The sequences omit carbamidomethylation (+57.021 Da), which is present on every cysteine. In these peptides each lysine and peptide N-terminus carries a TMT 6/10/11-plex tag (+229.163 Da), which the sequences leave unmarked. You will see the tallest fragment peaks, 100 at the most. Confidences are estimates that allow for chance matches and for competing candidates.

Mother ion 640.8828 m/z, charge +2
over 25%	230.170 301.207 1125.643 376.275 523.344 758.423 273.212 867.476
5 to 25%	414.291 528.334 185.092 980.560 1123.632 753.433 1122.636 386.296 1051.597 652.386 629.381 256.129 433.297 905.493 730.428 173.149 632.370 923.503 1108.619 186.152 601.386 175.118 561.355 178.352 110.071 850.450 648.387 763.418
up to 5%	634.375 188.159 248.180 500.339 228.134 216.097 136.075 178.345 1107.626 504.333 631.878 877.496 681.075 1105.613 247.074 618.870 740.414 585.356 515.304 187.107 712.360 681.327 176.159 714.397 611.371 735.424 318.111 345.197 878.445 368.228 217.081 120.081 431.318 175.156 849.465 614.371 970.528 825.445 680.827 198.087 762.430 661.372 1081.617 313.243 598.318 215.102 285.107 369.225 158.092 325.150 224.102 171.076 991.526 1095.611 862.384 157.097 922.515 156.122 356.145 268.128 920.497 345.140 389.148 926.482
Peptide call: AINTEFK
Posterior probability: 0.99
Close rivals: nothing close
Modifications: only the fixed ones; Formula: C53[13C]8H99N11[15N]2O16; Calculated mass: 1279.7542 Da; Precursor mass error: -2.4 ppm; Backbone bonds with an ion: 6 of 6; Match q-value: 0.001; Termini: one end was not made by the enzyme; Stretches of unproven order: none
Labelled peaks:
y1	376.275
y2	523.344
y3	652.386
y4	753.433
y5	867.476
y6	980.560
b1	301.207
b2	414.291
b3	528.334
b4	629.381
b5	758.423
b6	905.493
y3-H2O	634.375
y4-H2O	735.424
y5-H2O	849.465
y5-NH3	850.450
b4-H2O	611.371
b5-H2O	740.414
a1	273.212
a2	386.296
a3	500.339
a4	601.386
a5	730.428
a6	877.496
parent-H2O^2+	631.878
parent-NH3^2+	632.370
int. NT-H2O	198.087
int. NT	216.097
int. IN	228.134
int. NTE	345.140
Imm-F	120.081
cleaved tag	230.170

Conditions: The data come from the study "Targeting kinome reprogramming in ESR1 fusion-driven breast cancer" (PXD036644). Species listed for the study: Homo sapiens and Mus musculus. The study profiles proteome, phosphoproteome and enriched kinome of estrogen receptor-positive breast cancer patient-derived xenograft tumors, including ESR1 fusion-driven models, to find kinase reprogramming that could be targeted. Tumors were compared in multiplexed TMT experiments with deep fractionation and by targeted kinobead assays. Conditions of this sample: material: patient-derived xenograft tumor; clinical group: ER-positive breast cancer; fraction: 05. Proteins were subjected to digestion with trypsin. Mass spectrometer LTQ Orbitrap, fragmentation HCD.